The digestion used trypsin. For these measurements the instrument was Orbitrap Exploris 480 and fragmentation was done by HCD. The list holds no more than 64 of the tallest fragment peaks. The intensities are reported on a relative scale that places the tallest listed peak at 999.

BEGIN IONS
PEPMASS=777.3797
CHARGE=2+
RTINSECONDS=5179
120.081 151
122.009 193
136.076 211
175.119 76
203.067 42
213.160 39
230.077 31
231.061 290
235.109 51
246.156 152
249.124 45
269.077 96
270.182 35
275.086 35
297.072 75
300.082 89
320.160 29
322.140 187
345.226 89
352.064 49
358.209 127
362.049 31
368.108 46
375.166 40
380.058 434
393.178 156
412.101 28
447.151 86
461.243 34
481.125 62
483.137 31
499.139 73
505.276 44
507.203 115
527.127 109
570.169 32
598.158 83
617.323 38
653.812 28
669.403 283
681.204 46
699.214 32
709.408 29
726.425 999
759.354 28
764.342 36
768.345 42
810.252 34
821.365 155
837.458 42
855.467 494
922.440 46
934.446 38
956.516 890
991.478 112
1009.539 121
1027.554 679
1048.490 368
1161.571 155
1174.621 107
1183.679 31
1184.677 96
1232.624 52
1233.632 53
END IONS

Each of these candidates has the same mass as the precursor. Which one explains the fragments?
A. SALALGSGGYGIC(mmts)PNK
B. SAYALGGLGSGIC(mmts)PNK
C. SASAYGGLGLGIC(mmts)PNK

B; SAYALGGLGSGIC(mmts)PNK.

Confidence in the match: near certain, 99%
Peak labels:
| m/z | ion |
|---|---|
| 1048.49 | y11 |
| 136.08 | Imm-Y |
| 322.14 | b3 |
| 393.18 | b4 |
| 821.37 | y8 |
| 1161.57 | y12 |
| 358.21 | y3 |
| 507.20 | y4 |
| 991.48 | y10 |
| 1233.63 | y13 iso1 |
| 1232.62 | y13 |
| 375.17 | b4-H2O |
| 934.45 | b11 |
| 764.34 | y7 |